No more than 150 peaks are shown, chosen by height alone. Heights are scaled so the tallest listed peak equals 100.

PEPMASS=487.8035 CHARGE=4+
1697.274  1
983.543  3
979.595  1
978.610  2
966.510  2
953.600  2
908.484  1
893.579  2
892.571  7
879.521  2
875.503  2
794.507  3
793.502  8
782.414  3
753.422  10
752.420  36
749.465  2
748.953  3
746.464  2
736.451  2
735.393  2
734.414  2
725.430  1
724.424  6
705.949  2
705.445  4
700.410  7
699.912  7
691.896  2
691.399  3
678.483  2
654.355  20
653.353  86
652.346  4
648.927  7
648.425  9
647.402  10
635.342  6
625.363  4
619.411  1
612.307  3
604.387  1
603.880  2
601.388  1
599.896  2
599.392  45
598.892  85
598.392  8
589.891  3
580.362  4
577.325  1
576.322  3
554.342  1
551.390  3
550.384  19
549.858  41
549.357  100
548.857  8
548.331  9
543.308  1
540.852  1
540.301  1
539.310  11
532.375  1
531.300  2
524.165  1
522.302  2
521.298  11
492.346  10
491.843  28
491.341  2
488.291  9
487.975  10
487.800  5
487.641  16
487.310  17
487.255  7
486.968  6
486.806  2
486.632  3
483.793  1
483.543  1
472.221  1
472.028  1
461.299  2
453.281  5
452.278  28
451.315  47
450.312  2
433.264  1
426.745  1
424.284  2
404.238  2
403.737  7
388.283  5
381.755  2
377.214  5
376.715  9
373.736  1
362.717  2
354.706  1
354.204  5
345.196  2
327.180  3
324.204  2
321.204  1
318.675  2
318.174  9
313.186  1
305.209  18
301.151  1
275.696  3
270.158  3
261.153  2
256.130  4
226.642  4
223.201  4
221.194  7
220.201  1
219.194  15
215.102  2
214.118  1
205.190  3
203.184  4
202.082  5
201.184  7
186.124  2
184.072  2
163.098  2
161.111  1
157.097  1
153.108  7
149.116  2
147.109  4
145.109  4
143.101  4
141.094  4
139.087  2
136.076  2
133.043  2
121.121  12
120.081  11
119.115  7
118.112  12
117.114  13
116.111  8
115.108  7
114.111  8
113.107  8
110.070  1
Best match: (+304.21)-FSNVVDK(+304.21)VK(+304.21)
Confidence: firm
Monoisotopic mass: 1947.1921 Da | Precursor mass error: -3.7 ppm | Share of listed intensity explained: 71% | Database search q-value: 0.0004 | Measured neutral mass: 1947.185 Da
Assignments:
ion	m/z
reporter ion	113.107
reporter ion	114.111
reporter ion	115.108
reporter ion	116.111
reporter ion	117.114
reporter ion	118.112
reporter ion	119.115
reporter ion	121.121
int SN-18	184.072
int NV-28	186.124
int SN	202.082
int NV	214.118
int VD	215.102
y2(2+)	275.696
int SNV	301.151
cleaved tag	305.209
int NVV	313.186
a1	424.284
y1	451.315
b1	452.278
b1 M+1	453.281
p-17(4+)	483.543
p-17(4+) M+1	483.793
p(4+)	487.800
y3(2+)	491.843
y3(2+) M+1	492.346
b2-18	521.298
b2-18 M+1	522.302
y2-18	532.375
b2	539.310
int DK(+304.21)	548.331
y4(2+)	549.357
y4(2+) M+1	549.858
y2	550.384
y2 M+1	551.390
y5-18(2+)	589.891
y5(2+)	598.892
y5(2+) M+1	599.392
y5(2+) M+2	599.896
a3	625.363
b3-18	635.342
int VDK(+304.21)	647.402
y6(2+)	648.425
y6(2+) M+1	648.927
b3	653.353
b3 M+1	654.355
b7-17(2+)	691.399
b7-17(2+) M+1	691.896
b7(2+)	699.912
b7(2+) M+1	700.410
y7(2+)	705.445
y7(2+) M+1	705.949
a4	724.424
a4 M+1	725.430
b4-18	734.414
b4-17	735.393
int VVDK(+304.21)	746.464
b4	752.420
b4 M+1	753.422
b6	966.510

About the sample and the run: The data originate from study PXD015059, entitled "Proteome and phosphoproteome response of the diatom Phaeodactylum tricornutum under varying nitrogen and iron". Material from Phaeodactylum tricornutum was analysed. Sample details: material: cells. Digestion of the proteins employed trypsin. The experiment used LTQ Orbitrap Velos as its mass spectrometer.